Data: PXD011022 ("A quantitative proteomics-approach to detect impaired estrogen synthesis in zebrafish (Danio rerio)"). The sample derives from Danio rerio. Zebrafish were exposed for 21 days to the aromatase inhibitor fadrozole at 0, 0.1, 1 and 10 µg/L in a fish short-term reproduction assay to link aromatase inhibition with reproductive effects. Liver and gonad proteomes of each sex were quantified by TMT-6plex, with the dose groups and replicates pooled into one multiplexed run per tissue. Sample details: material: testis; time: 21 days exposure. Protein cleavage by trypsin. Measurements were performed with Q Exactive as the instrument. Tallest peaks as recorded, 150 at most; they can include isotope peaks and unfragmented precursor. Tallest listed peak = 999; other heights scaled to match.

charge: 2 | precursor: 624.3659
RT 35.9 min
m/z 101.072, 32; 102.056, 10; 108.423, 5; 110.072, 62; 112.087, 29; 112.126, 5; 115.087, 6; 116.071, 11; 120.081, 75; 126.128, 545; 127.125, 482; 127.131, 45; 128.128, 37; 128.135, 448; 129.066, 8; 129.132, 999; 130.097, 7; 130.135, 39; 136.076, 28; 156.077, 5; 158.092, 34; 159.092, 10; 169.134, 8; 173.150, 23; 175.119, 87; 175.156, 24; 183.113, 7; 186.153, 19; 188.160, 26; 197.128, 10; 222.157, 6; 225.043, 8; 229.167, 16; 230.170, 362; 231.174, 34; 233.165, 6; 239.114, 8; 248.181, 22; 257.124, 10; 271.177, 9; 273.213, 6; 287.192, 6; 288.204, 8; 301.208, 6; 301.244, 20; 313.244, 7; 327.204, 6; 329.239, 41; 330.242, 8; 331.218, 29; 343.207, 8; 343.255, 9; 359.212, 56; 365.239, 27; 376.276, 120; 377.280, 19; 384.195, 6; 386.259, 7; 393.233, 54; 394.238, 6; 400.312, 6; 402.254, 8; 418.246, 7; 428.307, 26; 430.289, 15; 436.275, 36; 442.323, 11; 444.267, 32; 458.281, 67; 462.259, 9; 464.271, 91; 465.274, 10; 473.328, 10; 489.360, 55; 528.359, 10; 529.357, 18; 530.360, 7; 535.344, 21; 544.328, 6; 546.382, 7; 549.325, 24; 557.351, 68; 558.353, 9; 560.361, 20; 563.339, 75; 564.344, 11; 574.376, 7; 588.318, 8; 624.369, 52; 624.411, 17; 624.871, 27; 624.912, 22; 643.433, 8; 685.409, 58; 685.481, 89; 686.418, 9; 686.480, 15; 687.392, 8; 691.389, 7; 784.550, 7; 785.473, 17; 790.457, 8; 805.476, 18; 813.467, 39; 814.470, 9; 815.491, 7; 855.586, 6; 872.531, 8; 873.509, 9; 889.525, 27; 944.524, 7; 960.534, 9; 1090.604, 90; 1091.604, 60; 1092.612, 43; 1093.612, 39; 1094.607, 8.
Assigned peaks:
- 175.119: y1
- 288.204: y2
- 691.389: y5
- 790.457: y6
- 889.525: y7
- 359.212: b1
- 458.281: b2
- 557.351: b3
- 685.409: b4
- 813.467: b5
- 960.534: b6
- 158.092: y1-17
- 271.177: y2-17
- 418.246: y3-17
- 331.218: a1
- 430.289: a2
- 529.357: a3
- 785.473: a5
- 624.369: p^2
- 327.204: int. VVQ
- 101.072: immonium Q
- 102.056: immonium E
- 112.087: immonium R-17
- 120.081: immonium F
- 230.170: cleaved tag
- 126.128: reporter
- 127.125: reporter
- 127.131: reporter
- 128.128: reporter
- 128.135: reporter
- 129.132: reporter
- 130.135: reporter
- 231.174: cleaved tag M+1
- 530.360: a3 M+1
- 558.353: b3 M+1
- 624.871: p^2 M+1
- 686.418: b4 M+1
- 814.470: b5 M+1
Best candidate: [+229.1629]-EVVQQFIR (confidence 99%)
Modified residues: a TMT 6/10/11-plex tag on the N-terminus | Calculated mass: 1246.7237 Da | Error: -5.1 ppm | Bonds covered: 7 of 7 | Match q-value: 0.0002 | Protein match: Cullin-9 isoform X1 (cul9, A0AC58H3W0) | Organism: Danio rerio | Order not shown by the fragments: none